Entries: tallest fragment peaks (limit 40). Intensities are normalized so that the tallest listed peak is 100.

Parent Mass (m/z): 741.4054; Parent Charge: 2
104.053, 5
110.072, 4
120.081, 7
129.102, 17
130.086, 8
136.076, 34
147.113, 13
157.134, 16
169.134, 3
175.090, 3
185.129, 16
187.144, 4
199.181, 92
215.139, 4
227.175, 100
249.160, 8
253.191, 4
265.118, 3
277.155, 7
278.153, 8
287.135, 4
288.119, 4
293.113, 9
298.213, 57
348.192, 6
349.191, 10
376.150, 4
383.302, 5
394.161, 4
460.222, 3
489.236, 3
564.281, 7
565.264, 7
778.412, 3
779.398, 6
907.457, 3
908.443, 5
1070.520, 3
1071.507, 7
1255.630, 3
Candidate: LLALYETISQ[Deamidated]AMK (medium)
Neutral mass: 1480.796 Da
Fragment ions: 227.175 = b2, 199.181 = a2, 298.213 = b3, 136.076 = imm. Y, 129.102 = y1-H2O, 157.134 = int LA-CO, 185.129 = int LA, 147.113 = y1, 349.191 = y3, 293.113 = int YE, 249.160 = int LY-CO, 130.086 = y1-NH3, 278.153 = y2, 565.264 = y5, 1071.507 = y9, 277.155 = int LY, 348.192 = int ALY, 779.398 = y7, 908.443 = y8, 104.053 = imm. M, 288.119 = int SQ[Deamidated]A, 394.161 = int YET, 376.150 = int YET-H2O, 187.144 = int TI-CO, 215.139 = int TI, 265.118 = int YE-CO, 460.222 = y4-H2O, 1255.630 = y11

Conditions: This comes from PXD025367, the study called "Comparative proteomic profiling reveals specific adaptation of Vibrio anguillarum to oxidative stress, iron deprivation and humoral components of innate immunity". Sample details: organism: Vibrio anguillarum. Protease for the digest: trypsin. Fragmentation was carried out by HCD, with Q Exactive as the instrument.